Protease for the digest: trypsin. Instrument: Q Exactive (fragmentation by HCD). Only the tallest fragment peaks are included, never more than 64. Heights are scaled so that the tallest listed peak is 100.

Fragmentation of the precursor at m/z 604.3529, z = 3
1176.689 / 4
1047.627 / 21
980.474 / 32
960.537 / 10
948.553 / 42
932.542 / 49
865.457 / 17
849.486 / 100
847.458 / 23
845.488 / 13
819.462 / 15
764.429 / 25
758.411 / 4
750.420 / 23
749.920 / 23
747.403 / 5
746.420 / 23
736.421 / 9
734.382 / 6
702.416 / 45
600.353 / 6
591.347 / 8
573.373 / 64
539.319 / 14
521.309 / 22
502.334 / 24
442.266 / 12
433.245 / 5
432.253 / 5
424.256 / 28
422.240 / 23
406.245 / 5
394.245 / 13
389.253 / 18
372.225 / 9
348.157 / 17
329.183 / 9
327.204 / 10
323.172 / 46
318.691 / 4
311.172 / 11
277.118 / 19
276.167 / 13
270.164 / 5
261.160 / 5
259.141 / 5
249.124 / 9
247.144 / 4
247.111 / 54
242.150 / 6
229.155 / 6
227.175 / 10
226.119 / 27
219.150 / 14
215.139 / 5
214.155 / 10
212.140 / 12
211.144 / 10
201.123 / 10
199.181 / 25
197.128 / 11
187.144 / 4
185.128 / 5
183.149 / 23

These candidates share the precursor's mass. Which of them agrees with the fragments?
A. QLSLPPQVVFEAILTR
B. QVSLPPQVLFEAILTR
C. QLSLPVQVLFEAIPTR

Option: A; peptide: QLSLPPQVVFEAILTR. Ion types: b and y; matched: 13 for A, 7 for B and 5 for C.

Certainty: 99%
Assignments: 183.15 (internal LP-CO) | 185.13 (internal AI) | 187.14 (internal LT-CO) | 197.13 (internal LT-H2O) | 199.18 (internal IL-CO) | 201.12 (internal LS) | 211.14 (internal LP) | 214.16 (a2+) | 215.14 (internal LT) | 219.15 (internal VF-CO) | 226.12 (internal PQ) | 227.18 (internal IL) | 242.15 (b2+) | 247.14 (internal VF) | 249.12 (internal FE-CO) | 259.14 (y2-NH3+) | 276.17 (y2+) | 277.12 (internal FE) | 311.17 (b3-H2O+) | 323.17 (internal PPQ) | 327.20 (internal QVV) | 329.18 (b3+) | 348.16 (internal FEA) | 372.23 (y3-NH3+) | 389.25 (y3+) | 422.24 (internal PPQV) | 424.26 (b4-H2O+) | 442.27 (b4+) | 502.33 (y4+) | 521.31 (b5-H2O+) | 539.32 (b5+) | 573.37 (y5+) | 702.42 (y6+) | 746.42 (b7-H2O+) | 747.40 (b7-NH3+) | 764.43 (b7+) | 845.49 (b8-H2O+) | 849.49 (y7+) | 948.55 (y8+) | 1047.63 (y9+)